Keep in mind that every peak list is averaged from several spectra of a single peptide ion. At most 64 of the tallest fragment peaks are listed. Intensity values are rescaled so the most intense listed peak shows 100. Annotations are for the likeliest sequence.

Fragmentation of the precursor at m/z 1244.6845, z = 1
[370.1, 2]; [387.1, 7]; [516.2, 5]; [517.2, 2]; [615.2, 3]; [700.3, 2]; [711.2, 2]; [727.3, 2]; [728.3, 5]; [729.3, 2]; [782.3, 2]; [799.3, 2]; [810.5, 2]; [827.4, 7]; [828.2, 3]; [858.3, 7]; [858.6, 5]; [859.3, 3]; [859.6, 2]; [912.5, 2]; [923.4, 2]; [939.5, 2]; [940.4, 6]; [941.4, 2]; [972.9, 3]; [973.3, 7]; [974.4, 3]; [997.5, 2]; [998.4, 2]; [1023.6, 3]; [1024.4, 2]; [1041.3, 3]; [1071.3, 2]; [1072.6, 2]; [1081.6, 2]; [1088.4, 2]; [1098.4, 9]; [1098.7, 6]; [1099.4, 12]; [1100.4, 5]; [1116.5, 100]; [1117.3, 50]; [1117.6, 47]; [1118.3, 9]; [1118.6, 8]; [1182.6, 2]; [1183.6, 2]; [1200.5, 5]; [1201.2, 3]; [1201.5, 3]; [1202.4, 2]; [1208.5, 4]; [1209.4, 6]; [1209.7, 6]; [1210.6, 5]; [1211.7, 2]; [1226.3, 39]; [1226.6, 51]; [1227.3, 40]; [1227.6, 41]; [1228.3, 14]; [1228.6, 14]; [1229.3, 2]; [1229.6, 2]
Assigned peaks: prec-H2O = 1226.6, b10 = 1098.4
First choice: RDDEVIVLTGK - 0.99
Monoisotopic mass: 1243.6772 Da
Intensity explained: 10%
Backbone bonds with an ion: 1 of 10
Protein: Large ribosomal subunit protein uL24 (rplX, P60624)
Residues: 7-17

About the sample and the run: Organism(s): Escherichia coli. Method used for fragmentation: CID. Fragments were measured at unit resolution, so match them within 0.5 m/z.